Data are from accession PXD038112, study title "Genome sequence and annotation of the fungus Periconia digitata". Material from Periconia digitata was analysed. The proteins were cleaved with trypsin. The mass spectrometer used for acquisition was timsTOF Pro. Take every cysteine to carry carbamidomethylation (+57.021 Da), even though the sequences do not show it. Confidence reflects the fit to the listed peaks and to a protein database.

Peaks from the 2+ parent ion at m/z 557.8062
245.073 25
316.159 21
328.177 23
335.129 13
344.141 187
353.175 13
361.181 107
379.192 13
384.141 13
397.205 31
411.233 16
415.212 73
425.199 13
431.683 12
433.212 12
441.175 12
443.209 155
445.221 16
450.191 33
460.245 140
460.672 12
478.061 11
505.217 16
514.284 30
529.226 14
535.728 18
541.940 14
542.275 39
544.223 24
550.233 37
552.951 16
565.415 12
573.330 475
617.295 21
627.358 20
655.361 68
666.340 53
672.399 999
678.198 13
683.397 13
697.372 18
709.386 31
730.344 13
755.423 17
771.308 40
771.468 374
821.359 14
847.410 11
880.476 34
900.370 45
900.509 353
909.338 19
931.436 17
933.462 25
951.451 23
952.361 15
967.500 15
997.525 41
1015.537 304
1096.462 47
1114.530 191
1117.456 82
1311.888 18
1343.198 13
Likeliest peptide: VDEVVLVGER (0.99)
Error: -4.6 ppm | Explained intensity: 72% | Backbone bonds with an ion: 7 of 9 | Organism: Periconia digitata | Neutral mass: 1113.598 Da | Order not shown by the fragments: G8-R10
Annotated peaks:
245.073 25 internal DE
316.159 21 none
328.177 23 none
335.129 13 none
344.141 187 b3
353.175 13 none
361.181 107 y3
379.192 13 none
384.141 13 none
397.205 31 none
411.233 16 none
415.212 73 none
425.199 13 b4-H2O
431.683 12 none
433.212 12 none
441.175 12 none
443.209 155 b4
445.221 16 none
450.191 33 none
460.245 140 y4
460.672 12 none
478.061 11 none
505.217 16 none
514.284 30 a5
529.226 14 none
535.728 18 none
541.940 14 none
542.275 39 b5
544.223 24 none
550.233 37 none
552.951 16 none
565.415 12 none
573.330 475 y5
617.295 21 none
627.358 20 none
655.361 68 b6
666.340 53 none
672.399 999 y6
678.198 13 none
683.397 13 none
697.372 18 none
709.386 31 none
730.344 13 none
755.423 17 none
771.308 40 none
771.468 374 y7
821.359 14 none
847.410 11 none
880.476 34 none
900.370 45 none
900.509 353 y8
909.338 19 none
931.436 17 none
933.462 25 none
951.451 23 none
952.361 15 none
967.500 15 none
997.525 41 y9-H2O
1015.537 304 y9
1096.462 47 none
1114.530 191 none
1117.456 82 none
1311.888 18 none
1343.198 13 none